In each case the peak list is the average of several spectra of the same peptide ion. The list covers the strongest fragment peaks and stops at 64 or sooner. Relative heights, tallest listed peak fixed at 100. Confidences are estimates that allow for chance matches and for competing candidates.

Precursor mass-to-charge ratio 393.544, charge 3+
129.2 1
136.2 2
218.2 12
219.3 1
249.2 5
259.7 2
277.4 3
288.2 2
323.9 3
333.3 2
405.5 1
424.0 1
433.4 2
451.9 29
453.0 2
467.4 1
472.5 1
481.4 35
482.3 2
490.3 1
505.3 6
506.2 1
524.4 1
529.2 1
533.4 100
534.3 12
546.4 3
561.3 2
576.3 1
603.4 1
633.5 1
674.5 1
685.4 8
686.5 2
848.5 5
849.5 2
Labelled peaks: 218.2 [y2 +AK], 333.3 [y3 +D], 505.3 [y5 +GD], 576.3 [y6 +A], 451.9 [y9++ +RIG], 533.4 [y10++ +Y], 277.4 [b2 +IY], 546.4 [b4 +RI], 603.4 [b5 +G], 674.5 [b6 +A], 481.4 [b9++ +GDD], 249.2 [a2], 506.2 [y5 iso1]
Top hit: IYRIGAGDDAK (99%)
Calculated mass: 1177.6091 Da | Explained intensity: 78% | Bond coverage: 7 of 10 | Order not shown by the fragments: R3-I4, G7-D8, A10-K11

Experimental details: This sample is of Schizosaccharomyces pombe origin. Peptides were fragmented with CID. Expect fragment mass errors of up to 0.5 m/z.